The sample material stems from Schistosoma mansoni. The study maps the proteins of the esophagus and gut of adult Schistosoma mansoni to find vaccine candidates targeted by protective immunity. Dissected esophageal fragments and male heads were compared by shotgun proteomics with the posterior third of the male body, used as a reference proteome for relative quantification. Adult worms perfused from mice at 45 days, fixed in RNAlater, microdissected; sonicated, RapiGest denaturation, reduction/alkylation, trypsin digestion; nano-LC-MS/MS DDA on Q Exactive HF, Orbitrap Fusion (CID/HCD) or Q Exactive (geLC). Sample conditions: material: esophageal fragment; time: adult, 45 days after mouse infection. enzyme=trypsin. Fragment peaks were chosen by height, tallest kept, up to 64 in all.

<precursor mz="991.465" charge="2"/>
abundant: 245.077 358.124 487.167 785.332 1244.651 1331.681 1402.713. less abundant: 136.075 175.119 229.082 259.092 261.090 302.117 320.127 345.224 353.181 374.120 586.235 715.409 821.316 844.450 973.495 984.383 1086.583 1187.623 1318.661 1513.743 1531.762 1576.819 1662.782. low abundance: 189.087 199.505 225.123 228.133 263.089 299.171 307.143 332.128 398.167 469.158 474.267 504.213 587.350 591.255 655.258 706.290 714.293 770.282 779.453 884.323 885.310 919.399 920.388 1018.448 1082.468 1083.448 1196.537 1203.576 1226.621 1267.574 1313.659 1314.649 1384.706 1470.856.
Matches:
1) TSMMEASGTLEEQLEGIR: almost certain
Mods: none
Chemical formula: C80H136N22O32S2
Intensity explained: 53%
Backbone bonds with an ion: 15 of 17
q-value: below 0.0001
Measured neutral mass: 1980.915 Da
Residues the ladder does not order: T1-S2, G16-I17
Interpreted peaks: y1 at 175.119; b2 at 189.087; internal-EE at 259.092; internal-ME at 261.090; internal-MM at 263.089; b3-H2O at 302.117; b3 at 320.127; internal-MEA at 332.128; y3 at 345.224; y4 at 474.267; y5 at 587.350; y6 at 715.409; y7 at 844.450; y8 at 973.495; y9 at 1086.583; y10 at 1187.623; y11 at 1244.651; y12-H2O at 1313.659; y12-NH3 at 1314.649; y12 at 1331.681; y13-H2O at 1384.706; y13 at 1402.713; y14-H2O at 1513.743; y14 at 1531.762; y15 at 1662.782